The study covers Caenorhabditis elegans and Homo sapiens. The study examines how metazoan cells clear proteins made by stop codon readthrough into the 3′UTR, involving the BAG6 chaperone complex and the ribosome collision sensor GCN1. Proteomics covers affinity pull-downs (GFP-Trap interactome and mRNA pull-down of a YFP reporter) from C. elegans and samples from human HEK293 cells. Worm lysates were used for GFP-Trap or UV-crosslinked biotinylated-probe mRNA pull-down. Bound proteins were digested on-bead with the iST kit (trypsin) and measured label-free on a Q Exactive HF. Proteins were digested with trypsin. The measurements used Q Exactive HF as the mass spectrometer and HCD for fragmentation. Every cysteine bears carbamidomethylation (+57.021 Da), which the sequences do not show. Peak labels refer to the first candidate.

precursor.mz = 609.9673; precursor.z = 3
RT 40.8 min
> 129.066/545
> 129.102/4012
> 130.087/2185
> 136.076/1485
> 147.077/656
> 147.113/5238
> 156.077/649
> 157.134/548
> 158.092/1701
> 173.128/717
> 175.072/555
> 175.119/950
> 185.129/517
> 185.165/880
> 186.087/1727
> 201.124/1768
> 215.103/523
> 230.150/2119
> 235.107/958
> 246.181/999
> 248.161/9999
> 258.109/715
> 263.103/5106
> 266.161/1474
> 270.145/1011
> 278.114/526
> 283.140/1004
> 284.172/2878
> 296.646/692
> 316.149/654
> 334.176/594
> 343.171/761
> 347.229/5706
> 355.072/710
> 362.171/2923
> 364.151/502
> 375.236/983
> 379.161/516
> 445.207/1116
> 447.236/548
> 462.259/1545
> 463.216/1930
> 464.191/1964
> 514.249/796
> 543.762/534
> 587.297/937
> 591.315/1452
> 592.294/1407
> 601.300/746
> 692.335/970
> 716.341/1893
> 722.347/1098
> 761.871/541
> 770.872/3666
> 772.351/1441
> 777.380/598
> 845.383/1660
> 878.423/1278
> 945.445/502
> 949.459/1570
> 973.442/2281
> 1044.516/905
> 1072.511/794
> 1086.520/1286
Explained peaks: y1 +R = 175.119 | y3 +TV = 375.236 | y5 +TD = 591.315 | y7 +GE = 777.380 | y8 +T = 878.423 | y9 +A = 949.459 | y10 +H = 1086.520 | y10^2 = 543.762 | y14^2 = 722.347 | y15^2 +P = 770.872 | y15^3 = 514.249 | b2 +SS = 175.072 | y1-NH3 = 158.092 | y15-H2O^2 = 761.871 | b3-H2O = 270.145 | a2 = 147.077
Assignment: SSIPGQTAHATGETDTVR (very strong, 99%)
Calculated monoisotopic mass: 1826.8759 Da
Precursor error: +2.3 ppm
Backbone bonds with an ion: 10 of 17